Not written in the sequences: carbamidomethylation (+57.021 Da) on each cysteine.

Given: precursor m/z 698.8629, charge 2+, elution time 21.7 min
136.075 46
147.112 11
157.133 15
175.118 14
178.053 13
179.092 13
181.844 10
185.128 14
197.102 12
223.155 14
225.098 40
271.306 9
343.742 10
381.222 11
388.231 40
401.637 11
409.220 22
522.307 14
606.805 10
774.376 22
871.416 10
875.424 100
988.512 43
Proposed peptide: ALSHITAEADVNR
Posterior probability: 0.99
Modified residues: none | Formula: C58H97N19O21 | From protein: EARP-interacting protein homolog (eipr1, Q86A97) | Location: 22-34 | Organism: Dictyostelium discoideum | Observed mass: 1395.711 Da
Matched peaks: y1 at 175.118, y3 at 388.231, y7 at 774.376, y8 at 875.424, y9 at 988.512, y11++ at 606.805, b2 at 185.128, b4 at 409.220, b5 at 522.307, a2 at 157.133, a4 at 381.222, internal SH-CO at 197.102, internal SH at 225.098

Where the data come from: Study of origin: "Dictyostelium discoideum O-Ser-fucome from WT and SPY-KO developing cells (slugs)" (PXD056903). The sample is from Dictyostelium discoideum. The proteins were cleaved with trypsin. Instrument = Q Exactive Plus; fragmentation = HCD.